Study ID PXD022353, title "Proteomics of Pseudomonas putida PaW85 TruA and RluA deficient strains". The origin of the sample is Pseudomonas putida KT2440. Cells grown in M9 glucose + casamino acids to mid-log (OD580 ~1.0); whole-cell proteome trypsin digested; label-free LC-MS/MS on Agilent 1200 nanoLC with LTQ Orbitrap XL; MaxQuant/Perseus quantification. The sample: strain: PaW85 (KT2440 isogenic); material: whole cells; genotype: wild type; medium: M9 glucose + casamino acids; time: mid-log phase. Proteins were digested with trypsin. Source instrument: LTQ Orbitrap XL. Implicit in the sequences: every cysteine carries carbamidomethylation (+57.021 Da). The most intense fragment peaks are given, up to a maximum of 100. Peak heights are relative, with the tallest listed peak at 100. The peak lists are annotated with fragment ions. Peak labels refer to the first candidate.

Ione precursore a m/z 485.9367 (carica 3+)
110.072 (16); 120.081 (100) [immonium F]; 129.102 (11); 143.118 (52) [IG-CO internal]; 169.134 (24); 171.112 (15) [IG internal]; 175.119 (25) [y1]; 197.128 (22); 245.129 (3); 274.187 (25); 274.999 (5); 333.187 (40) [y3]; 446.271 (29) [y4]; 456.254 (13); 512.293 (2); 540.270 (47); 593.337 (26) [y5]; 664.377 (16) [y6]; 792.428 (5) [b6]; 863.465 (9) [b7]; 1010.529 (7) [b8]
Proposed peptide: MFRPLFAFIGTR, 90%
Molecular formula: C70H106N18O14S
Calculated monoisotopic mass: 1454.7857 Da
Mass error: +1.8 ppm
Explained intensity: 66%
Cleavages seen: 5 of 11
Measured neutral mass: 1454.788 Da